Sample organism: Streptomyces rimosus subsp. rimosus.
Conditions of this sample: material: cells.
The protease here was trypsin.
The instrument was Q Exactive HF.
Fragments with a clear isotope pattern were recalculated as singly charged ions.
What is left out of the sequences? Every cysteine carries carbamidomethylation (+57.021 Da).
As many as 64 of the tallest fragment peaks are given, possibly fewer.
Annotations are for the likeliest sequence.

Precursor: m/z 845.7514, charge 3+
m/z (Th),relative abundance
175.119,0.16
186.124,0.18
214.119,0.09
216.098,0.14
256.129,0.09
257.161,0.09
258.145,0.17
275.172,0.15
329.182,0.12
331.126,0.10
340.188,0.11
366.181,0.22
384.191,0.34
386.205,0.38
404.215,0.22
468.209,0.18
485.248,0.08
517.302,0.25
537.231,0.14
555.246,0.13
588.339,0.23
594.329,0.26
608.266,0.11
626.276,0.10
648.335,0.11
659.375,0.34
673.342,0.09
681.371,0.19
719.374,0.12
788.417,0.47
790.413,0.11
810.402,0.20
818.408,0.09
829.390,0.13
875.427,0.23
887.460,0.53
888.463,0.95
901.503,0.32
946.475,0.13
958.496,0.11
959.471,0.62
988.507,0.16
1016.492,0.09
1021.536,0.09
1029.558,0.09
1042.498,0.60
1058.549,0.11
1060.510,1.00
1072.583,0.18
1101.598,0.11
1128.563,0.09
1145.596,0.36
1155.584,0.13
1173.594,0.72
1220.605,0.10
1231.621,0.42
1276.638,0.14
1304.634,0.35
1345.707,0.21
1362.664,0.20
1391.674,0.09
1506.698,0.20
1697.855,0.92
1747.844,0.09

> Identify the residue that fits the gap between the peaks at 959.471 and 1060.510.
It works out to 101.039, which fits threonine (T) (residue mass 101.048).

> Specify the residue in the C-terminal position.
Residue: lysine (K).

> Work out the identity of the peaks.
186.124 = a2, 214.119 = b2, 257.161 = y2-H2O, 258.145 = y2-NH3, 275.172 = y2, 331.126 = internal-SDQ, 386.205 = y3-H2O, 404.215 = y3, 485.248 = b4, 517.302 = y4, 588.339 = y5, 659.375 = y6, 681.371 = b6, 788.417 = y7, 901.503 = y8, 959.471 = b8, 1029.558 = y9, 1042.498 = b9-H2O, 1060.510 = b9, 1145.596 = a10, 1155.584 = b10-H2O, 1173.594 = b10, 1231.621 = y11, 1276.638 = a11, 1304.634 = b11, 1362.664 = y12, 1391.674 = b12, 1506.698 = b13, 1747.844 = b15

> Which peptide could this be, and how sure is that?
* NVDRPVYDTLMSDQLEAAIEQK: firm

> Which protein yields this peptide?
2-oxoglutarate oxidoreductase subunit KorB (korB, A0ABY3Z4E1), residues 324 to 345.

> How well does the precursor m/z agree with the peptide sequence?
The m/z calculates to 845.7514, so the error is 0.0 ppm.

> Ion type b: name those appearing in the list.
b2, b4, b6, b8, b9, b10, b11, b12, b13 and b15.

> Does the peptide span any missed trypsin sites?
No, none.